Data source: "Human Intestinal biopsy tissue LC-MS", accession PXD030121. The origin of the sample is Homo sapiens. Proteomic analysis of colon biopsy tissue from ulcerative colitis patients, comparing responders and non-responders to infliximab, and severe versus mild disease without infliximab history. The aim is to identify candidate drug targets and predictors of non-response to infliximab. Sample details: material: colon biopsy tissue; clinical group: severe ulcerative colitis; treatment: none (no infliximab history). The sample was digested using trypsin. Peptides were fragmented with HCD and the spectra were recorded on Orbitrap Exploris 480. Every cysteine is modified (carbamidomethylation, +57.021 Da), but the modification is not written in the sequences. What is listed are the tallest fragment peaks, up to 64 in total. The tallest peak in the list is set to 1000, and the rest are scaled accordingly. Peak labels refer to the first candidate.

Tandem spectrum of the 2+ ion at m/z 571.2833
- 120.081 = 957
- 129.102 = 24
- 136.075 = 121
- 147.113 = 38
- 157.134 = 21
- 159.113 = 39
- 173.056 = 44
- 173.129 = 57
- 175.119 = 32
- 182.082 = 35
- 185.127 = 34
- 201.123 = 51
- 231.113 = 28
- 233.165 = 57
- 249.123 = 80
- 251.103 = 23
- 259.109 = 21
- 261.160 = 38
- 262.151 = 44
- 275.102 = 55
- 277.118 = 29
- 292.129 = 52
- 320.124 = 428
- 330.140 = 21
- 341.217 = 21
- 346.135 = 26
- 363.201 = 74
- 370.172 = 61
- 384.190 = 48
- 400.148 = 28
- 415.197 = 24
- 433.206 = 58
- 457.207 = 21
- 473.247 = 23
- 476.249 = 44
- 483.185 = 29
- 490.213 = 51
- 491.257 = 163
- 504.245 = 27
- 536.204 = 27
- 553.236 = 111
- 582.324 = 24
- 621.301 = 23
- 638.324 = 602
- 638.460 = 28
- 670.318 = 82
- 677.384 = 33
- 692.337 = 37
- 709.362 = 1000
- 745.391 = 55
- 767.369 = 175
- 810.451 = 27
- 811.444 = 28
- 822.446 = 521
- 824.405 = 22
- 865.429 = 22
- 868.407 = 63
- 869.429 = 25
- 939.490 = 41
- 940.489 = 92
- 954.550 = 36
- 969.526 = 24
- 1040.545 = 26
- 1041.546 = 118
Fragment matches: 709.362: y6, 120.081: F immonium, 638.324: y5, 822.446: y7, 320.124: b3, 491.257: y4, 363.201: y3, 433.206: b4, 233.165: internal-FL-28, 292.129: a3, 476.249: a5, 262.151: y2, 173.056: b2, 261.160: internal-FL, 692.337: y6-17, 185.127: internal-LA, 175.119: y1, 504.245: b5, 415.197: b4-18, 473.247: y4-18, 621.301: y5-17, 157.134: internal-LA-28
Match: DGFLAFQTSR, probability 0.99
Elemental formula: C51H76N14O16
Monoisotopic mass: 1140.5564 Da
Intensity explained: 69%
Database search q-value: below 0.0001
Neutral mass: 1140.552 Da